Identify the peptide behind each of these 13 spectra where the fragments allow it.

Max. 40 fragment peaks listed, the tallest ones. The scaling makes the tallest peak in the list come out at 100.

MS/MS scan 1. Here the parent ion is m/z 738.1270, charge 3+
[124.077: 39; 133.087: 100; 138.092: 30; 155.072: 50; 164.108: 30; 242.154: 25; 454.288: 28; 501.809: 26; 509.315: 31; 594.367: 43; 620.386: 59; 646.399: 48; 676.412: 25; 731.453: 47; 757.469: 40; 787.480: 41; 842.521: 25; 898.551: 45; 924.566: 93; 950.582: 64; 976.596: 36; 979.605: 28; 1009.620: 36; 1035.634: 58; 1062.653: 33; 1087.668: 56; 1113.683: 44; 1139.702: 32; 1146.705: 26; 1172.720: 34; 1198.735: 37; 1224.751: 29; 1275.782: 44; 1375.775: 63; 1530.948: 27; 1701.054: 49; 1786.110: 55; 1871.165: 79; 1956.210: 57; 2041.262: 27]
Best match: no reliable match

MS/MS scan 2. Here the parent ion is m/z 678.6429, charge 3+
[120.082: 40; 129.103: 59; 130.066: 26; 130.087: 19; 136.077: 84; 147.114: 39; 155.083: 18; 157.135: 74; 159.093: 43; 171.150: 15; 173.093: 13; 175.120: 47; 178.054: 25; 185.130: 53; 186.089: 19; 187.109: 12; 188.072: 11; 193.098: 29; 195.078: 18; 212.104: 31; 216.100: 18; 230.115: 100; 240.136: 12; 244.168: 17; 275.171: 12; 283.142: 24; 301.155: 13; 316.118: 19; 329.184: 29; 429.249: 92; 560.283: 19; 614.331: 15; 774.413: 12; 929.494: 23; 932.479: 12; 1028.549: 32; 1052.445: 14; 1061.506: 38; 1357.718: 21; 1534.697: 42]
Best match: LAEDAPNFDGPAAEGQPGQK plus a sodium ion in place of a proton (+21.982 Da), site not determined
Confidence: possible
Labelled peaks: 120.082 = imm. F; 129.103 = y1-H2O; 130.087 = y1-NH3; 147.114 = y1; 157.135 = a2; 185.130 = b2; 240.136 = internal-PAA; 275.171 = y2; 283.142 = internal-APN; 316.118 = internal-AED; 429.249 = y4; 614.331 = y6; 1052.445 = b10; 1534.697 = y15

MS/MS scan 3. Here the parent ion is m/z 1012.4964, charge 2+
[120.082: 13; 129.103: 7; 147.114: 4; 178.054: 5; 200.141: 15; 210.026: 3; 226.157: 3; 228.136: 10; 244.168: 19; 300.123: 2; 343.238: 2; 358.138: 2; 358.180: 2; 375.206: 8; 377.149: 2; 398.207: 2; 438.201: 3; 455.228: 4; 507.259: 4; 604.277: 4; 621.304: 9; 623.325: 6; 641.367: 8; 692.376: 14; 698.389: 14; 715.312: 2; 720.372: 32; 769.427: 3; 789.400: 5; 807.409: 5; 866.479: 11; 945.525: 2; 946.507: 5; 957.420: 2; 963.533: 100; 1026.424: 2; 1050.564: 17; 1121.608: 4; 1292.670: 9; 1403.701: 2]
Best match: NLFNN(+0.98)QGNASPPAGPSNVPK
Confidence: possible
Alternative assignments: NLFN(+0.98)NQGNASPPAGPSNVPK (possible)
Localization is not certain.
Labelled peaks (first sequence): 120.082 = imm. F; 129.103 = y1-H2O; 147.114 = y1; 200.141 = a2; 226.157 = y2-H2O; 228.136 = b2; 244.168 = y2; 343.238 = y3; 358.138 = internal-NN(+0.98)Q; 358.180 = b3-NH3; 375.206 = b3; 377.149 = internal-FNN(+0.98); 398.207 = internal-PSNV; 507.259 = internal-PPAGPS; 604.277 = b5; 641.367 = y6; 698.389 = y7; 715.312 = b6-NH3; 769.427 = y8; 866.479 = y9; 945.525 = y10-H2O; 946.507 = y10-NH3; 957.420 = b9-NH3; 963.533 = y10; 1050.564 = y11; 1121.608 = y12; 1292.670 = y14; 1403.701 = y15-NH3

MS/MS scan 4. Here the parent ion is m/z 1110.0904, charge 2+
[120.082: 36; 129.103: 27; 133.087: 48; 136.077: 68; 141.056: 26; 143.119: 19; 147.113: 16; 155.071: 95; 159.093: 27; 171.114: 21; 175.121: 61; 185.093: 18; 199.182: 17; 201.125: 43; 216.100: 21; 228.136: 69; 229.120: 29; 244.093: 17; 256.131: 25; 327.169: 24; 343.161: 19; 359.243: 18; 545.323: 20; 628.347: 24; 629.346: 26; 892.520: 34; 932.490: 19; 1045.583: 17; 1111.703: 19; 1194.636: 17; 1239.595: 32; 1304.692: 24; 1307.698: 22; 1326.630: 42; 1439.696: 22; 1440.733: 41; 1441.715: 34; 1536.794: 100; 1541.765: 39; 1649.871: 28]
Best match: GAVVDQLGGDLNSTPLHWAIR
Confidence: probable
Elemental formula: C98H155N29O30
Calculated mass: 2218.1495 Da
Error: +7.6 ppm
Matched intensity: 32%
Labelled peaks: 159.093 = imm. W; 175.121 = y1; 228.136 = b3; 343.161 = internal-VDQ; 359.243 = y3; 545.323 = y4; 892.520 = y7; 1194.636 = y10; 1307.698 = y11; 1536.794 = y14; 1649.871 = y15

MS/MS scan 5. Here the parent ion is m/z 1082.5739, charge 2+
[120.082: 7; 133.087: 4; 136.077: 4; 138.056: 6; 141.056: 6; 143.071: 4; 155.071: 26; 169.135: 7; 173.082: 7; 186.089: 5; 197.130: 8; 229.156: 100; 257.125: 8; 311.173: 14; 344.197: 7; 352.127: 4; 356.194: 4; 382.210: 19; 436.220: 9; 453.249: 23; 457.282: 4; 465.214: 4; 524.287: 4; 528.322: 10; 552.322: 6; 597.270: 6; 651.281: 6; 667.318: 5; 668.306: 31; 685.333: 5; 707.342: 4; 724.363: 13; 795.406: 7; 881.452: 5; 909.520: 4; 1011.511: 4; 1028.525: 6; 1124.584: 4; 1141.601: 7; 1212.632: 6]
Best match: QVDTGNTGRVLASDAAAFLKK at M+2
Confidence: possible
Alternative assignments: QVDTGN(+0.98)TGRVLASDAAAFLKK at M+1 (unlikely)
The 1 Da shift has two readings: isotope or deamidation.
Labelled peaks (first sequence): 120.082 = imm. F; 597.270 = b6-H2O; 1028.525 = b10; 1124.584 = b11-NH3; 1141.601 = b11; 1212.632 = b12

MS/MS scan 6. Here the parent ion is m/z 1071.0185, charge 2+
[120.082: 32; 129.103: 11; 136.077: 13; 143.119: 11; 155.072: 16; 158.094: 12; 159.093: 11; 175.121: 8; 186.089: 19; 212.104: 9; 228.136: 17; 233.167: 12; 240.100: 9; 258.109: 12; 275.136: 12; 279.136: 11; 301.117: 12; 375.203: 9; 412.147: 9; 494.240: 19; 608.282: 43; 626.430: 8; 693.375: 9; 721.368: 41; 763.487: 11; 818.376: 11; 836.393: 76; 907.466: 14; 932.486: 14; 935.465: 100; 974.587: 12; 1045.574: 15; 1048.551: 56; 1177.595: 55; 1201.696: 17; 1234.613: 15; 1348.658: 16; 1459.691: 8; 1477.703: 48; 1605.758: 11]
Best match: none found

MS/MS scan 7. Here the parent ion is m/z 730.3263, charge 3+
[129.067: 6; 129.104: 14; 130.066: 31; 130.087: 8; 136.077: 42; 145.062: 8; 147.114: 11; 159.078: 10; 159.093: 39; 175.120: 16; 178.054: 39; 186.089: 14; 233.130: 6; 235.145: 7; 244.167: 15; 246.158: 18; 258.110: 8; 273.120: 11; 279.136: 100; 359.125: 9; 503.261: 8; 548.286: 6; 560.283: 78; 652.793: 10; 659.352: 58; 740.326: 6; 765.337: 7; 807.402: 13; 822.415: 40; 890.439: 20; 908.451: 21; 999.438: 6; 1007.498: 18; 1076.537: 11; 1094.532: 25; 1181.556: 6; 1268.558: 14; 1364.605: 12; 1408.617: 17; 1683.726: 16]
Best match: TGSGGPGNHPHGPDASAEGLNPY
Confidence: probable
Elemental formula: C92H133N29O34
Calculated mass: 2187.9570 Da
Error: +0.0 ppm
Matched intensity: 28%
Labelled peaks: 136.077 = imm. Y; 159.078 = b2; 258.110 = internal-AEG; 279.136 = y2; 740.326 = b17-H2O++; 765.337 = b9; 999.438 = b11; 1268.558 = b14; 1408.617 = b16-H2O; 1683.726 = b19

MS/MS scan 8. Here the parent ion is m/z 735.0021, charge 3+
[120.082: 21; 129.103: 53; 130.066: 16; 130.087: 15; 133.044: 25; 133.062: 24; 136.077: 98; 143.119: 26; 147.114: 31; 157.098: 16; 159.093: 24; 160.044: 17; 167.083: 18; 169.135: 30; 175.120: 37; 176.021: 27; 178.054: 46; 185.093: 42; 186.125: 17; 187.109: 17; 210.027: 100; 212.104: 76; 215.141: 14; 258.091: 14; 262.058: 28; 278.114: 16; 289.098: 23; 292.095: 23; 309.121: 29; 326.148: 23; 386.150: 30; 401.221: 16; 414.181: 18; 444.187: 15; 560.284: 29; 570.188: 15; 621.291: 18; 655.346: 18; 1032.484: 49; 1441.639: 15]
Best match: VC(+57.02)GPVSVSPC(+57.02)QPDSGAC(+57.02)QVAK
Confidence: possible
Labelled peaks: 129.103 = y1-H2O; 130.087 = y1-NH3; 133.044 = imm. C(cam); 147.114 = y1; 414.181 = b4; 1032.484 = y10

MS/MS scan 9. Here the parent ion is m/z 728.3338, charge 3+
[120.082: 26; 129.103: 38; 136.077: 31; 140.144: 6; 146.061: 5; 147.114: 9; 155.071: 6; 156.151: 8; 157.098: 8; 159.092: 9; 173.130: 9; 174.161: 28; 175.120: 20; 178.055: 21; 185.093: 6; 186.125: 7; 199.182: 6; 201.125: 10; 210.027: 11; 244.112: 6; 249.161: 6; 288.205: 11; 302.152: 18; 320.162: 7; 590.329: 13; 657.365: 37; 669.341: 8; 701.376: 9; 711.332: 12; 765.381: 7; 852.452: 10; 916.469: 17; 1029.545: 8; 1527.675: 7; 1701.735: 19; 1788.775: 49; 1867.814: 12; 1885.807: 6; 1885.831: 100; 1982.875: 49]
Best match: LSPPSSSAASSYSFSDLNSTR plus a sodium ion in place of a proton (+21.982 Da), site not determined
Confidence: possible
Labelled peaks: 120.082 = imm. F; 136.077 = imm. Y; 173.130 = a2; 175.120 = y1; 201.125 = b2; 590.329 = y5; 1527.675 = y14; 1701.735 = y16; 1788.775 = y17; 1867.814 = y18-H2O; 1885.807 = y18; 1982.875 = y19

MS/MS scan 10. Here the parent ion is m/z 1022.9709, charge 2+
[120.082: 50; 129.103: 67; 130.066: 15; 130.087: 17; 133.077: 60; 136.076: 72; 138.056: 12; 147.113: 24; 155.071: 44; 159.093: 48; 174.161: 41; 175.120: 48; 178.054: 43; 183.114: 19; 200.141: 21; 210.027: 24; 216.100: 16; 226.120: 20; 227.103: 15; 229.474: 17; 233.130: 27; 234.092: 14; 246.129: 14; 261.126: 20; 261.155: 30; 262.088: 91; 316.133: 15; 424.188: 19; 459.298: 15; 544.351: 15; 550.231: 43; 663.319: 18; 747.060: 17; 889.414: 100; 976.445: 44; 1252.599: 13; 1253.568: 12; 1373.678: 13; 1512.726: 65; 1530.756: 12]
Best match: TC(+57.02)IGTPYYLSPEIC(+57.02)ENK
Confidence: confident
Elemental formula: C89H137N21O30S2
Calculated mass: 2043.9282 Da
Error: -0.4 ppm
Matched intensity: 54%
Labelled peaks: 129.103 = y1-H2O; 130.087 = y1-NH3; 136.076 = imm. Y; 147.113 = y1; 227.103 = internal-PE; 233.130 = internal-PY-CO; 234.092 = a2; 261.126 = internal-PY; 261.155 = y2; 262.088 = b2; 424.188 = internal-PYY; 550.231 = y4; 663.319 = y5; 889.414 = y7; 976.445 = y8; 1252.599 = y10; 1253.568 = b11; 1512.726 = y12

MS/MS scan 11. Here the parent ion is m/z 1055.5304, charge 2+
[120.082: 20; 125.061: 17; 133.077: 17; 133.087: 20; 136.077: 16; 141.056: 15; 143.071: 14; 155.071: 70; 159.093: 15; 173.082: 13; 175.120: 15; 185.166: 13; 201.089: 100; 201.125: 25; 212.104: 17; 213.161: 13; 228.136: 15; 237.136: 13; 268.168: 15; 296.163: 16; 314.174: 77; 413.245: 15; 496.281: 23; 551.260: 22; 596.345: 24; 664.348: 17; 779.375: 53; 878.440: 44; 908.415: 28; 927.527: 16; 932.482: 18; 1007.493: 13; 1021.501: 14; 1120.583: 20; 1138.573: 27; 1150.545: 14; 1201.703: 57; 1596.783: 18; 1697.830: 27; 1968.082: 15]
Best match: EAIVTSEELGQDLEHVEVL
Confidence: probable
Elemental formula: C91H148N22O35
Calculated mass: 2109.0477 Da
Error: -0.7 ppm
Matched intensity: 36%
Labelled peaks: 201.089 = b2; 213.161 = y2-H2O; 296.163 = b3-H2O; 314.174 = b3; 413.245 = b4; 496.281 = b5-H2O; 596.345 = y5; 1120.583 = y10-H2O; 1138.573 = y10; 1596.783 = y14; 1697.830 = y15

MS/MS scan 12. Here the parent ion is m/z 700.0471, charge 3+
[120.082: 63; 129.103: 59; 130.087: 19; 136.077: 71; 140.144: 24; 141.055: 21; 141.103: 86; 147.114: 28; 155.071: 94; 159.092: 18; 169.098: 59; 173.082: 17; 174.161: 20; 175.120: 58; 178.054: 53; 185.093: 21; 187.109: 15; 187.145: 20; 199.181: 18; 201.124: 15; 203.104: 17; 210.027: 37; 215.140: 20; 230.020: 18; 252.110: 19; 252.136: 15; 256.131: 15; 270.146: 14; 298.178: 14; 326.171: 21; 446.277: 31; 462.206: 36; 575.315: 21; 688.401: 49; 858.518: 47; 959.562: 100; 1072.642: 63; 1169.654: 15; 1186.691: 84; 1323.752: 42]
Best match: PATTLYQHNLTGILETAVR
Confidence: confident
Elemental formula: C93H152N26O29
Calculated mass: 2097.1219 Da
Error: -1.1 ppm
Matched intensity: 58%
Labelled peaks: 136.077 = imm. Y; 141.103 = a2; 169.098 = b2; 175.120 = y1; 185.093 = internal-TT-H2O; 187.145 = internal-TL-CO; 203.104 = internal-TT; 215.140 = internal-TL; 252.110 = internal-HN; 252.136 = b3-H2O; 270.146 = b3; 446.277 = y4; 575.315 = y5; 688.401 = y6; 858.518 = y8; 959.562 = y9; 1072.642 = y10; 1169.654 = y11-NH3; 1186.691 = y11; 1323.752 = y12

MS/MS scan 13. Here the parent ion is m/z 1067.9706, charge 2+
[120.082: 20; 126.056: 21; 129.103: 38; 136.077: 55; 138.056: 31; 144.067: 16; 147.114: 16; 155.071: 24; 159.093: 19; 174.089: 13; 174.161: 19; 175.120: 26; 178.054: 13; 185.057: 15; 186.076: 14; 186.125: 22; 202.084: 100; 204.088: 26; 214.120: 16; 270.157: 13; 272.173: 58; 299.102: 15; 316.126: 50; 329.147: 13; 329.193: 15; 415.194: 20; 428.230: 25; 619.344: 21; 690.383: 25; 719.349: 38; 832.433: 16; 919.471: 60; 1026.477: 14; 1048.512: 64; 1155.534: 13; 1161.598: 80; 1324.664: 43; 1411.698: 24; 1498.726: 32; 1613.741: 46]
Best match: no reliable match

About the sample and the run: The sample was prepared from Homo sapiens. Cleaved with trypsin. Source instrument: Q Exactive. The peak lists were processed by MaxQuant, which moves fragments of known charge to their 1+ m/z.